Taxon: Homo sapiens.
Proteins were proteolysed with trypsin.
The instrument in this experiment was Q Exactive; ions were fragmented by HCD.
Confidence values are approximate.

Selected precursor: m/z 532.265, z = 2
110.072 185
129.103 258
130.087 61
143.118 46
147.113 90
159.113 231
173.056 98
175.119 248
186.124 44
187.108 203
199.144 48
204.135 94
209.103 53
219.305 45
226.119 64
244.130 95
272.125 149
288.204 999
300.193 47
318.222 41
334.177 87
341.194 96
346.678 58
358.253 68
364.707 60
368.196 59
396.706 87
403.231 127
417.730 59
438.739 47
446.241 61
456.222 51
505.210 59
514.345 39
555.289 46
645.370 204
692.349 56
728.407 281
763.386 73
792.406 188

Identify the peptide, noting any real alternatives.
DGVM[Oxidation]K[GG]DIR
How sure: 0.99

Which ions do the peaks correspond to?
175.119 = y(1) | 288.204 = y(2) | 403.231 = y(3) | 645.370 = y(4) | 792.406 = y(5) | 396.706 = y(5)^2+ | 446.241 = y(6)^2+ | 173.056 = b(2) | 272.125 = b(3) | 728.407 = y(5)-CH4SO | 364.707 = y(5)-CH4SO^2+ | 244.130 = a(3) | 505.210 = int(M[Oxidation]K[GG]D)

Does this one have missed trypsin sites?
Missed sites: 0.

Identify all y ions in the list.
y1, y2, y3, y4, y5 and y6.

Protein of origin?
BRISC complex subunit Abraxas 2 (ABRAXAS2, Q15018), residues 200 to 207.

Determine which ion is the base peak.
For m/z 288.204, the assignment is y(2): the last 2 residues (IR), charge 1+.